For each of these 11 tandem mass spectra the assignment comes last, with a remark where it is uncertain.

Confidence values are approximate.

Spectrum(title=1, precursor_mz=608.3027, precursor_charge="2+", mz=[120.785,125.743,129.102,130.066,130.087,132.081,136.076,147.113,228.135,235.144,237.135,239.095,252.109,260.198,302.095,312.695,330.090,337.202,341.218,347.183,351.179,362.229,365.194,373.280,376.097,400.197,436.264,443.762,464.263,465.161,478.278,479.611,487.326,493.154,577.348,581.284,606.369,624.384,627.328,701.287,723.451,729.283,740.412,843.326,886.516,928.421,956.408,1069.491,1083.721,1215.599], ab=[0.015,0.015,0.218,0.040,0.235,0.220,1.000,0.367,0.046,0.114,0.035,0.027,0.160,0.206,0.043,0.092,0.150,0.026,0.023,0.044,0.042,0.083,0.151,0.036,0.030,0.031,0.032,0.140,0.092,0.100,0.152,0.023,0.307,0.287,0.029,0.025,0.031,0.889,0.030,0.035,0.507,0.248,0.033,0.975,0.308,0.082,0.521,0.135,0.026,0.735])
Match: C[Pyro-carbamidomethyl]WYVHNLLK [likely, 75%]
Annotated peaks: y1-H2O at 129.102, y1-NH3 at 130.087, Imm-Y at 136.076, y1 at 147.113, internal NL at 228.135, internal VH at 237.135, internal HN at 252.109, y2 at 260.198, a2 at 302.095, y5++ at 312.695, b2 at 330.090, internal NLL at 341.218, internal VHN at 351.179, y6++ at 362.229, internal HNL at 365.194, y3 at 373.280, internal YVH at 400.197, y7++ at 443.762, internal VHNL at 464.263, a3 at 465.161, internal HNLL at 478.278, y4 at 487.326, b3 at 493.154, y5 at 624.384, a5 at 701.287, y6 at 723.451, b5 at 729.283, b6 at 843.326, y7 at 886.516, b7 at 956.408, b8 at 1069.491, p at 1215.599

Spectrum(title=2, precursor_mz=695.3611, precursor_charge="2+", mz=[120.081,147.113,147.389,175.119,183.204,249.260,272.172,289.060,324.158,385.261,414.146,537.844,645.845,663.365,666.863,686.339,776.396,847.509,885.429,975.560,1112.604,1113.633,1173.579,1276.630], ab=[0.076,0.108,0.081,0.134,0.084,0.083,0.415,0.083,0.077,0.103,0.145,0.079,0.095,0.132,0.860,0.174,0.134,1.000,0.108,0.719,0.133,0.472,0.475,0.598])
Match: M[Oxidation]EHQTTFIIPR selected as M+1 [probable, 90%]
Annotated peaks: Imm-F at 120.081, y1 at 175.119, y2 at 272.172, y3 at 385.261, b3 at 414.146, p-NH3++ at 686.339, y7 at 847.509, y8 at 975.560, y9 at 1112.604

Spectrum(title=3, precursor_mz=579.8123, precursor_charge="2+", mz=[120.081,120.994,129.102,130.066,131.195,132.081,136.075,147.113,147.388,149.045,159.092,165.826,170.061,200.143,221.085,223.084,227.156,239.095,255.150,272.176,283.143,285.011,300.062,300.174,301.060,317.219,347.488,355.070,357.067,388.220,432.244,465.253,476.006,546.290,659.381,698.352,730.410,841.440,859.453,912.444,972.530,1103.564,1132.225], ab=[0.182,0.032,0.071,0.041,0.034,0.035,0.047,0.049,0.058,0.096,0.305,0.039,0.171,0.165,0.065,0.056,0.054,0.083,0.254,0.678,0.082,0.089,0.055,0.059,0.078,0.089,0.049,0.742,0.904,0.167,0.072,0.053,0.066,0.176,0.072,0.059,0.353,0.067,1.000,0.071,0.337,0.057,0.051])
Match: WLEAINN[Deamidated]GLK [confident, 98%]
Annotated peaks: y1-H2O at 129.102, y1 at 147.113, Imm-W at 159.092, a2 at 272.176, b2 at 300.174, y3 at 317.219, y4 at 432.244, y5 at 546.290, y6 at 659.381, y7 at 730.410, y8-H2O at 841.440, y8 at 859.453, y9 at 972.530

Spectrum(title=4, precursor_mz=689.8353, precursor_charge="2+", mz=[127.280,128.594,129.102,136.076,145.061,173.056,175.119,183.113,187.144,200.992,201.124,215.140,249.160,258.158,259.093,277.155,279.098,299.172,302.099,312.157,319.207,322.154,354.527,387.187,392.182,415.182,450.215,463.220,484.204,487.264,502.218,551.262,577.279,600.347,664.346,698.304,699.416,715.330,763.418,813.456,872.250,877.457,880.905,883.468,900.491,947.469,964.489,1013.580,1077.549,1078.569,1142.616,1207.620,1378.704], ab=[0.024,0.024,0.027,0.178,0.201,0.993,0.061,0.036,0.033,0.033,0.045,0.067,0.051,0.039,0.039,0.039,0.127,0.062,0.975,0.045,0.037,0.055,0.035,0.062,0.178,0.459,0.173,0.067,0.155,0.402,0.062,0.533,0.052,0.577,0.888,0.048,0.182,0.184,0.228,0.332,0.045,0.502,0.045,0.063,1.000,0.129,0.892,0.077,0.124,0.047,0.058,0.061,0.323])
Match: [Carbamyl]-EELSNVLTQM[Oxidation]R [probable, 90%]
Annotated peaks: a1 at 145.061, b1 at 173.056, y1 at 175.119, internal LS-H2O at 183.113, internal LT-CO at 187.144, internal LS at 201.124, internal LT at 215.140, y2-CH4SO at 258.158, b2 at 302.099, y2 at 322.154, a3 at 387.187, b3 at 415.182, y3 at 450.215, b4-H2O at 484.204, y4-CH4SO at 487.264, b4 at 502.218, y4 at 551.262, y5-CH4SO at 600.347, y5 at 664.346, b6-NH3 at 698.304, y6-CH4SO at 699.416, b6 at 715.330, y6 at 763.418, y7-CH4SO at 813.456, y7 at 877.457, y8-CH4SO at 900.491, y8-NH3 at 947.469, y8 at 964.489, y9-CH4SO at 1013.580, y10-CH4SO at 1142.616

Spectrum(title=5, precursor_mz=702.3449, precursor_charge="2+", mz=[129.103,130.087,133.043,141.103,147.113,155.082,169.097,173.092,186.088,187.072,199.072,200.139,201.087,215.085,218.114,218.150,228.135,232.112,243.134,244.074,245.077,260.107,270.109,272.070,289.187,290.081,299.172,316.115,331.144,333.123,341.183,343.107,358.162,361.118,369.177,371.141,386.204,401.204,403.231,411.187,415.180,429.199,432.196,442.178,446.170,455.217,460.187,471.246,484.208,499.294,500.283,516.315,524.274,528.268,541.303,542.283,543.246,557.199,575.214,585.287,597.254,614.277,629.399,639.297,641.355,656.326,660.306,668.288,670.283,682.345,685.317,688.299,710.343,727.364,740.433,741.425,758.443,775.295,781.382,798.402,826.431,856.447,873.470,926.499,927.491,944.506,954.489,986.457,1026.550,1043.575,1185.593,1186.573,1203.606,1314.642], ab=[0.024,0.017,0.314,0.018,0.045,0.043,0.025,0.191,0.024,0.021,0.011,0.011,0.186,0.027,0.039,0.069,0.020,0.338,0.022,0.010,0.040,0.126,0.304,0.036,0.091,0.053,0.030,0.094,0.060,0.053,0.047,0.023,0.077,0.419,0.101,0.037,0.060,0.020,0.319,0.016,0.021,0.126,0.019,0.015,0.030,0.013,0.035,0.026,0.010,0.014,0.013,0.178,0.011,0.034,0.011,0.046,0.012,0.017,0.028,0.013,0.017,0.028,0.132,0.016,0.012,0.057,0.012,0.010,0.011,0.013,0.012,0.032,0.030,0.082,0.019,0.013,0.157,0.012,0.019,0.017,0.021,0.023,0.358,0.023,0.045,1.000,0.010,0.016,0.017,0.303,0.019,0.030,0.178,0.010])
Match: AEC[Carbamidomethyl]VADELINAAK [confident, 99%]
Annotated peaks: y1-H2O at 129.103, y1-NH3 at 130.087, Imm-C(cam) at 133.043, y1 at 147.113, a2 at 173.092, internal NA at 186.088, internal AD at 187.072, y2-H2O at 200.139, b2 at 201.087, y2 at 218.150, internal IN at 228.135, internal C[Carbamidomethyl]V-CO at 232.112, internal EL at 243.134, internal DE at 245.077, internal C[Carbamidomethyl]V at 260.107, internal EC[Carbamidomethyl]-H2O at 272.070, y3 at 289.187, internal EC[Carbamidomethyl] at 290.081, internal INA at 299.172, internal ADE at 316.115, internal C[Carbamidomethyl]VA at 331.144, a3 at 333.123, b3-H2O at 343.107, internal DEL at 358.162, b3 at 361.118, y4-NH3 at 386.204, y4 at 403.231, internal VADE at 415.180, internal ADEL at 429.199, b4-H2O at 442.178, internal C[Carbamidomethyl]VAD at 446.170, b4 at 460.187, internal DELI at 471.246, y5 at 516.315, y6 at 629.399, y7-H2O at 740.433, y7 at 758.443, b7 at 775.295, y8-NH3 at 856.447, y8 at 873.470, y9-H2O at 926.499, y9 at 944.506, y10-NH3 at 1026.550, y10 at 1043.575, y11-H2O at 1185.593, y11-NH3 at 1186.573, y11 at 1203.606, y12-H2O at 1314.642

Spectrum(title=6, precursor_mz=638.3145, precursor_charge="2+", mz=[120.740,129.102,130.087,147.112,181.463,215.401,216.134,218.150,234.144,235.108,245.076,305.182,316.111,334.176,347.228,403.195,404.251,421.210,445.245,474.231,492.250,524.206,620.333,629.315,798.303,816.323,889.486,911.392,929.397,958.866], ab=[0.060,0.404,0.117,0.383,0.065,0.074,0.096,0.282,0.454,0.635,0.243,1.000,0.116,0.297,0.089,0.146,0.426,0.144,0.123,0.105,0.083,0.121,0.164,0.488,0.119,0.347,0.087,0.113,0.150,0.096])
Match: DEAAHYEILSK [probable, 85%]
Annotated peaks: y1-H2O at 129.102, y1-NH3 at 130.087, y1 at 147.112, y2-H2O at 216.134, y2 at 234.144, b2 at 245.076, b3 at 316.111, y3 at 347.228, y7++ at 445.245, b5 at 524.206, p-H2O++ at 629.315, b7-H2O at 798.303, b7 at 816.323, y7 at 889.486, b8-H2O at 911.392, b8 at 929.397

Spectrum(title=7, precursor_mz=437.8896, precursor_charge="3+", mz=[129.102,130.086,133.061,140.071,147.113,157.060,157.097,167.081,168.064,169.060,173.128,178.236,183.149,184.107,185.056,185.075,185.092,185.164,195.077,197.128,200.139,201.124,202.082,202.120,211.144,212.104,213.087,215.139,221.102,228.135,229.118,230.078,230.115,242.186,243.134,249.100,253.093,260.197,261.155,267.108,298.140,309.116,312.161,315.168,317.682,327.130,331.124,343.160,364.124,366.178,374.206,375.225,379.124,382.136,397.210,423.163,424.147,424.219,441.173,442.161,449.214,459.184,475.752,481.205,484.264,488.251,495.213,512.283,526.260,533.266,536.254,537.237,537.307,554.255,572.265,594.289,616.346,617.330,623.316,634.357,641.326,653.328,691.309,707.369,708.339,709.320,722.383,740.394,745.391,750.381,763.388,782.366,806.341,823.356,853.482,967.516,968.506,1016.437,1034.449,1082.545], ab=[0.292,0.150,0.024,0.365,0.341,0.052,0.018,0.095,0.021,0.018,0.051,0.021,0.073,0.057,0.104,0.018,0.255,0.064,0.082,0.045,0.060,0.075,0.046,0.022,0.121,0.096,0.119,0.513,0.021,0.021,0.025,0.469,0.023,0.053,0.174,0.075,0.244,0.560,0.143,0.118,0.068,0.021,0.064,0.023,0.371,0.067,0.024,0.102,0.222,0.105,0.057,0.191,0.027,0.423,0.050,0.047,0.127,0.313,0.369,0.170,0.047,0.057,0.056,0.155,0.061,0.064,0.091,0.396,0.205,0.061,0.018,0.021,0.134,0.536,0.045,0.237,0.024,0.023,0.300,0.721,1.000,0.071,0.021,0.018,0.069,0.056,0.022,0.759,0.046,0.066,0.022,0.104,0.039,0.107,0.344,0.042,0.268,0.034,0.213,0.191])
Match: QTN[Deamidated]NLVEHDLK [probable, 85%] or QTNN[Deamidated]LVEHDLK [unlikely, 15%]
Annotated peaks (first sequence): y1-H2O at 129.102, y1-NH3 at 130.086, y1 at 147.113, internal NL-CO at 200.139, internal VE-CO at 201.124, internal N[Deamidated]N-CO at 202.082, a2 at 202.120, b2-H2O at 212.104, b2-NH3 at 213.087, internal NL at 228.135, internal VE at 229.118, internal N[Deamidated]N at 230.078, b2 at 230.115, y2-H2O at 242.186, internal EH-H2O at 249.100, internal HD at 253.093, y2 at 260.197, internal EH at 267.108, y5-H2O++ at 312.161, b3-H2O at 327.130, internal TN[Deamidated]N at 331.124, internal N[Deamidated]NL at 343.160, internal EHD-H2O at 364.124, internal VEH at 366.178, y3 at 375.225, internal EHD at 382.136, b4-H2O at 441.173, b4-NH3 at 442.161, b4 at 459.184, y8-NH3++ at 475.752, internal VEHD at 481.205, y8++ at 484.264, y4 at 512.283, y9-NH3++ at 533.266, b5-H2O at 554.255, b5 at 572.265, y5-H2O at 623.316, y5 at 641.326, b6-H2O at 653.328, y6-H2O at 722.383, y6 at 740.394, b7-H2O at 782.366, y7 at 853.482, y8 at 967.516, b9-H2O at 1034.449, y9 at 1082.545

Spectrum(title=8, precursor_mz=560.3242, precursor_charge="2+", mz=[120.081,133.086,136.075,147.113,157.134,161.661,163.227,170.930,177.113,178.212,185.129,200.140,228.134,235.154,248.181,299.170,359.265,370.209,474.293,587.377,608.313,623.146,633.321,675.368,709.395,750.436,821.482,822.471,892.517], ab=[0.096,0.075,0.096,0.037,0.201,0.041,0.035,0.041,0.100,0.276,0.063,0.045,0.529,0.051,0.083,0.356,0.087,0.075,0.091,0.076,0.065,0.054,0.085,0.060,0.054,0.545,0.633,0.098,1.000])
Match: [Carbamyl]-AIAAYLDVLK [probable, 85%]
Annotated peaks: Imm-Y at 136.075, y1 at 147.113, internal IA-CO at 157.134, internal IA at 185.129, a2 at 200.140, b2 at 228.134, b3 at 299.170, y3 at 359.265, b4 at 370.209, y4 at 474.293, y5 at 587.377, y6 at 750.436, y7 at 821.482, y8 at 892.517

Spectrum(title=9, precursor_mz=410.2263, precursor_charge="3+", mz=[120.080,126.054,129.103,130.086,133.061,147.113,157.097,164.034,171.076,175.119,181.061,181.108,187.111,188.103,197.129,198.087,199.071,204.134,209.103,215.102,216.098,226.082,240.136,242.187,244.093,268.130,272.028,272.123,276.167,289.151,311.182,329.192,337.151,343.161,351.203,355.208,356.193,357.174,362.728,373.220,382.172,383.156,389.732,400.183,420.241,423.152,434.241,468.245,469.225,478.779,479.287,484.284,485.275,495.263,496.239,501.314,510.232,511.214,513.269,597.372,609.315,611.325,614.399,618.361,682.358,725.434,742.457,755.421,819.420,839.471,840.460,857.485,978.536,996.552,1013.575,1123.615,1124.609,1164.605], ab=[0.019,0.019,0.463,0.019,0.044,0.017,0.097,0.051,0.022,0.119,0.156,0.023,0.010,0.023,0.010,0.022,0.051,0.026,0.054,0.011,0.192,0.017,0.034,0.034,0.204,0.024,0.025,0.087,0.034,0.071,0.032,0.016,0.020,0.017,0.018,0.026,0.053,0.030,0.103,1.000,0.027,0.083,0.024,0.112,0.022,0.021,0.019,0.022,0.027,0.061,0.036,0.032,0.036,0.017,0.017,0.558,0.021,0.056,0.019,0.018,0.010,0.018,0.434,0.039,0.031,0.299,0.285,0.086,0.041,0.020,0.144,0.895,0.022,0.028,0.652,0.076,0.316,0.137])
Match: SQGVN[Deamidated]QLKPTR [confident, 99%]
Annotated peaks: internal GV-CO at 129.103, internal GV at 157.097, y1 at 175.119, y3++ at 187.111, a2 at 188.103, b2-H2O at 198.087, b2-NH3 at 199.071, internal VN[Deamidated] at 215.102, b2 at 216.098, internal LK at 242.187, internal N[Deamidated]Q at 244.093, internal GVN[Deamidated] at 272.123, y2 at 276.167, internal VN[Deamidated]Q at 343.161, y3-H2O at 355.208, y3-NH3 at 356.193, y6-H2O++ at 362.728, y3 at 373.220, internal QGVN[Deamidated] at 400.183, y7-H2O++ at 420.241, y8++ at 478.779, y4-NH3 at 484.284, internal N[Deamidated]QLK at 485.275, y4 at 501.314, y5-NH3 at 597.372, y5 at 614.399, y6-NH3 at 725.434, y6 at 742.457, y7-H2O at 839.471, y7-NH3 at 840.460, y7 at 857.485, y9-NH3 at 996.552, y9 at 1013.575, y10-H2O at 1123.615, y10-NH3 at 1124.609

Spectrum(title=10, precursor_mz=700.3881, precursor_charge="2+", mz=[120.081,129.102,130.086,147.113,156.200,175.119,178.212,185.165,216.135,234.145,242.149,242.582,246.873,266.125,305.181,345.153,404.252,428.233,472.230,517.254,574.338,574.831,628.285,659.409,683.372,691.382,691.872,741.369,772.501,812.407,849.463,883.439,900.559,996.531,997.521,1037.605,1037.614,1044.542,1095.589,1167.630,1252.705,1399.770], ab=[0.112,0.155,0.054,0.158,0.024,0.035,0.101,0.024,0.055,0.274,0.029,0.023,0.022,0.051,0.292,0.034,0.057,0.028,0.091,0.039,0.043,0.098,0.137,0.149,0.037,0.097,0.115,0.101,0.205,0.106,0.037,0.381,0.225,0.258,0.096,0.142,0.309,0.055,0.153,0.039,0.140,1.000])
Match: FSQHQLAALVASK [confident, 99%]
Annotated peaks: Imm-F at 120.081, y1-H2O at 129.102, y1-NH3 at 130.086, y1 at 147.113, y2-H2O at 216.135, y2 at 234.145, internal QL at 242.149, internal QH at 266.125, y3 at 305.181, b3-H2O at 345.153, y4 at 404.252, y11-H2O++ at 574.338, y11-NH3++ at 574.831, b5 at 628.285, y7 at 659.409, p-H2O++ at 691.382, p-NH3++ at 691.872, b6 at 741.369, y8 at 772.501, b7 at 812.407, b8 at 883.439, y9 at 900.559, b9 at 996.531, y10 at 1037.614, b10 at 1095.589, y12 at 1252.705, p at 1399.770

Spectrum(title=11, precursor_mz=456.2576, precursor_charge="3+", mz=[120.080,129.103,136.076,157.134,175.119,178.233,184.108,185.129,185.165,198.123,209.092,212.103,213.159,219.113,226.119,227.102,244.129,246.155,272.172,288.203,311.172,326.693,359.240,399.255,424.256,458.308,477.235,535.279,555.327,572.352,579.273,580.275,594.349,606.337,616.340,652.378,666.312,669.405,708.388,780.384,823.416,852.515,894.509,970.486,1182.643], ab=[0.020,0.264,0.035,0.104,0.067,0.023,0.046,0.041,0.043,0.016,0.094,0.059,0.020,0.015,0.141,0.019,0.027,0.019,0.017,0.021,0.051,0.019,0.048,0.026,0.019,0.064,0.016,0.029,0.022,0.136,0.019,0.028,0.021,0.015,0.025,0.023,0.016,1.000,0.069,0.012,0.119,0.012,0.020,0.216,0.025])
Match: AILVFN[Deamidated]NHGKPR [probable, 95%]
Annotated peaks: Imm-F at 120.080, a2 at 157.134, y1 at 175.119, b2 at 185.129, y2 at 272.172, y8-NH3++ at 477.235, y9++ at 535.279, y5 at 594.349, y6 at 708.388, y7 at 823.416, y8 at 970.486, y10 at 1182.643

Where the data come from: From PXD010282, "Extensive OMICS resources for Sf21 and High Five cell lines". The study covers Spodoptera frugiperda and Trichoplusia ni. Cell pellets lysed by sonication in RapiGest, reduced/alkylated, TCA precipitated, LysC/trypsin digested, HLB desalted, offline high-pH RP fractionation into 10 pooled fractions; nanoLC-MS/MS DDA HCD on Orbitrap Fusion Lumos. The digest was prepared with trypsin. Note that fragments of known charge are reported as if singly charged.